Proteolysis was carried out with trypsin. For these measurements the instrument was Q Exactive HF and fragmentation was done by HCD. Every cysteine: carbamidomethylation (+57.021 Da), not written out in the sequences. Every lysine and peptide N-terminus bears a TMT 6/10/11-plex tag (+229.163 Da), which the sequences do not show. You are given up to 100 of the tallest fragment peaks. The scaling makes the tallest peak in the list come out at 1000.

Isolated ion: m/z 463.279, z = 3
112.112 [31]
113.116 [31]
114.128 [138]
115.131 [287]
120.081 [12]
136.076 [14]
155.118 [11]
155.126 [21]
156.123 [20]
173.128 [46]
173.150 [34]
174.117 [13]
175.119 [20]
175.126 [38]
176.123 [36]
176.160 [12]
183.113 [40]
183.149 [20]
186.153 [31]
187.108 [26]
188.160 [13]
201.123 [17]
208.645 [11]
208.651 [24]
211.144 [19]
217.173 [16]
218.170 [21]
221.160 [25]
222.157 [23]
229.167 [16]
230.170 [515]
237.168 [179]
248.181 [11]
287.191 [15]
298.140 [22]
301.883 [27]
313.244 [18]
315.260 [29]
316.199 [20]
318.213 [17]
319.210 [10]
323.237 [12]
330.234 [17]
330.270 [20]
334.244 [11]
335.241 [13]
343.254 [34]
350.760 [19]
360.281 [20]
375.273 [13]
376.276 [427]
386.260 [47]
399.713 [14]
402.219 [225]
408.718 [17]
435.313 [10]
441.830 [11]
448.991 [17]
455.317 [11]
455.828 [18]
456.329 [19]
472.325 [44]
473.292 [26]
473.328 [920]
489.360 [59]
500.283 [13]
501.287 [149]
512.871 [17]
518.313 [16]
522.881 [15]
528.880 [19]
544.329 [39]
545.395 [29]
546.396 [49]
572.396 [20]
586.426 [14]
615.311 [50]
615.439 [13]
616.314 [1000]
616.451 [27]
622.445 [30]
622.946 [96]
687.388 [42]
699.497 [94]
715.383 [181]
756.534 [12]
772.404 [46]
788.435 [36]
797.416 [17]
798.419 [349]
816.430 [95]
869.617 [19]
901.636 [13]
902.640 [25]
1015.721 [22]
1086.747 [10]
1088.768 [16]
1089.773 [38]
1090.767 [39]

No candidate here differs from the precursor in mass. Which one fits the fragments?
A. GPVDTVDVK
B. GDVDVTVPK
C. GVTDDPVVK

B. Ion types: b and y; matched: 2 for A, 10 for B and 3 for C.

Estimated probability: 0.99
Matched peaks: internal-VT-CO (173.128) | internal-VT-H2O (183.113) | internal-VT (201.123) | intact tag (230.170) | y2^2 (237.168) | b1 (287.191) | y1 (376.276) | b2 (402.219) | y2-H2O (455.317) | a3 (473.292) | y2 (473.328) | b3 (501.287) | y3 (572.396) | b4 (616.314) | a5 (687.388) | b5 (715.383) | a6 (788.435) | b6-H2O (798.419) | b6 (816.430)